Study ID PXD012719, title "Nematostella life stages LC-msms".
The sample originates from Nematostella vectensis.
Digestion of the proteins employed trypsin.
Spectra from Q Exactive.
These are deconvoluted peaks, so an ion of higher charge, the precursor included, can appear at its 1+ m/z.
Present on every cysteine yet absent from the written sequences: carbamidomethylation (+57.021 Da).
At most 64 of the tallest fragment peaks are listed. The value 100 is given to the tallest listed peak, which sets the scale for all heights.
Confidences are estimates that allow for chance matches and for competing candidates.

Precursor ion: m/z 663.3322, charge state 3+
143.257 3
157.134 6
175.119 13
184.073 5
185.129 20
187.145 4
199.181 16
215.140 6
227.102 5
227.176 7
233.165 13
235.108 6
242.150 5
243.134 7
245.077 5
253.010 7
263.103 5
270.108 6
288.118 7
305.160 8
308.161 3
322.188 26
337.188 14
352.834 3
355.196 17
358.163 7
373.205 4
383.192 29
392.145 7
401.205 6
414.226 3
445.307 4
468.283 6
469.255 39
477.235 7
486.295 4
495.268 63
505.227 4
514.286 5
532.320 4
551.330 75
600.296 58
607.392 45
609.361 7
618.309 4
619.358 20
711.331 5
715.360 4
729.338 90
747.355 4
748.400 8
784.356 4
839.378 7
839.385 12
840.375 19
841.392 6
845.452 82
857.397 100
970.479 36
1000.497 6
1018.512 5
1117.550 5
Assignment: EGTIILEDFLQEMFFR
Confidence in the match: 0.99
Elemental formula: C92H138N20O27S; Theoretical neutral mass: 1986.9761 Da; Matched intensity: 57%; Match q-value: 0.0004; Protein match: G domain-containing protein (NEMVEDRAFT_v1g218210, A7SVQ4); Residues: 170-185; Residues whose order the peaks leave open: E1-T3, L6-D8
Explained peaks:
175.119 y1+
187.145 internal TI-CO
199.181 internal II-CO
215.140 internal TI
227.176 internal II
235.108 internal DF-CO
242.150 internal LQ
243.134 internal LE
245.077 internal ED
263.103 internal DF
270.108 b3-H2O+
288.118 b3+
305.160 y2-NH3+
322.188 y2+
358.163 internal LED
373.205 a4+
383.192 b4-H2O+
392.145 internal EDF
401.205 b4+
469.255 y3+
477.235 y7-NH3++
486.295 a5+
505.227 internal LEDF
514.286 b5+
600.296 y4+
609.361 b6-H2O+
711.331 y5-H2O+
729.338 y5+
839.385 y6-H2O+
840.375 y6-NH3+
857.397 y6+
970.479 y7+
1000.497 b9-H2O+
1018.512 b9+
1117.550 y8+